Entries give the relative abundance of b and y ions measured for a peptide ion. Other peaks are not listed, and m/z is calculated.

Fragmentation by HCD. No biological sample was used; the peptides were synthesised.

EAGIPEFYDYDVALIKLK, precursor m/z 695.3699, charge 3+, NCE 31
```text
(147.113,8) (y1)
(201.087,12) (b2)
(258.108,50) (b3)
(260.197,19) (y2)
(343.252,3) (y6^2+)
(371.193,10) (b4)
(388.292,33) (y3)
(392.786,3) (y7^2+)
(501.376,15) (y4)
(614.460,17) (y5)
(670.877,4) (y11^2+)
(685.497,23) (y6)
(744.411,13) (y12^2+)
(784.565,14) (y7)
(808.932,7) (y13^2+)
(857.459,100) (y14^2+)
(899.592,16) (y8)
(1062.656,15) (y9)
(1177.683,20) (y10)
(1340.746,13) (y11)
(1487.814,12) (y12)
```

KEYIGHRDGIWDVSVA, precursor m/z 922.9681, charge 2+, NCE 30
```text
(189.123,8) (y2)
(258.145,8) (b2)
(276.155,3) (y3)
(375.224,1) (y4)
(421.208,9) (b3)
(500.254,1) (b8^2+)
(528.765,2) (b9^2+)
(534.292,9) (b4)
(585.307,7) (b10^2+)
(591.314,3) (b5)
(676.330,1) (y6)
(678.346,13) (b11^2+)
(712.868,2) (y13^2+)
(728.373,7) (b6)
(735.860,100) (b12^2+)
(785.394,50) (b13^2+)
(794.399,4) (y14^2+)
(828.910,48) (b14^2+)
(858.921,2) (y15^2+)
(878.444,25) (b15^2+)
(884.474,4) (b7)
(999.501,8) (b8)
(1056.522,2) (b9)
(1117.564,4) (y10)
(1169.606,8) (b10)
(1254.623,3) (y11)
(1311.644,9) (y12)
(1355.686,2) (b11)
(1470.712,1) (b12)
```

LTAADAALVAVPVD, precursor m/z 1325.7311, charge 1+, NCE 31
```text
(330.166,14) (y3)
(357.213,12) (b4)
(429.234,6) (y4)
(472.240,16) (b5)
(543.277,23) (b6)
(614.314,100) (b7)
(727.398,57) (b8)
(826.467,44) (b9)
(897.504,36) (b10)
```

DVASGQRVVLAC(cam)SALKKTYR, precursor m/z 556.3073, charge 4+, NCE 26
```text
(215.103,11) (b2)
(286.140,2) (b3)
(599.324,2) (y10^2+)
(617.352,6) (y16^3+)
(646.363,23) (y17^3+)
(655.866,4) (y11^2+)
(670.042,100) (y18^3+)
(705.400,1) (y12^2+)
```